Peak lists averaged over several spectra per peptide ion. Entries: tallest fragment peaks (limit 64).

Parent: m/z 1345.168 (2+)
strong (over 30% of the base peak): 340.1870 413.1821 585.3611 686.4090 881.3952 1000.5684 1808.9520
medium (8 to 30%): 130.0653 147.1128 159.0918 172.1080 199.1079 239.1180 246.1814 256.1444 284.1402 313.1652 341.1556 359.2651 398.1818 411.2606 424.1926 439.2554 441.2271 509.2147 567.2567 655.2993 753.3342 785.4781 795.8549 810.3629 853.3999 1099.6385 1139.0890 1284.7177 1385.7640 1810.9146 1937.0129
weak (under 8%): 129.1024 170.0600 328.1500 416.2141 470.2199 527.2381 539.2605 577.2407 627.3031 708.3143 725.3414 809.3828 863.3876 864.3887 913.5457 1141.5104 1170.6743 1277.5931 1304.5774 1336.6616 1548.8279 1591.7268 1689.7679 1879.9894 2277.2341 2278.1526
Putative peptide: WPEPGWGAPYYTNAVSQVTPELVK
Certainty: near certain, 99%
Chemical formula: C127H181N29O36
Monoisotopic mass: 2688.3224 Da
From protein: Outer membrane protein Slp (slp, P37194)
Species: Escherichia coli
Residues the ladder does not order: W1-P2, P4-G5, P9-Y10, S16-Q17, P20-E21
Explained peaks: 129.1024 y1-H2O+, 147.1128 y1+, 159.0918 W immonium, 199.1079 TP internal, 246.1814 y2+, 256.1444 a2+, 284.1402 b2+, 328.1500 TPE internal, 340.1870 PEL internal, 341.1556 PGW internal, 359.2651 y3+, 398.1818 PGWG internal, 413.1821 b3+, 416.2141 SQVT internal, 424.1926 PYY internal, 439.2554 PELV internal, 539.2605 a5+, 567.2567 b5+, 585.3611 y5+, 686.4090 y6+, 725.3414 a6+, 753.3342 b6+, 785.4781 y7+, 810.3629 b7+, 853.3999 a8+, 863.3876 b8-H2O+, 864.3887 b8-H2O+ iso1, 881.3952 b8+, 1000.5684 y9+, 1099.6385 y10+, 1139.0890 y21++, 1141.5104 b10+, 1170.6743 y11+, 1284.7177 y12+, 1304.5774 b11+, 1336.6616 parent-NH3++, 1385.7640 y13+, 1548.8279 y14+, 1689.7679 b15+, 1808.9520 y16+, 1879.9894 y17+, 1937.0129 y18+

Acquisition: Species sampled: Escherichia coli. Fragmentation was carried out by HCD.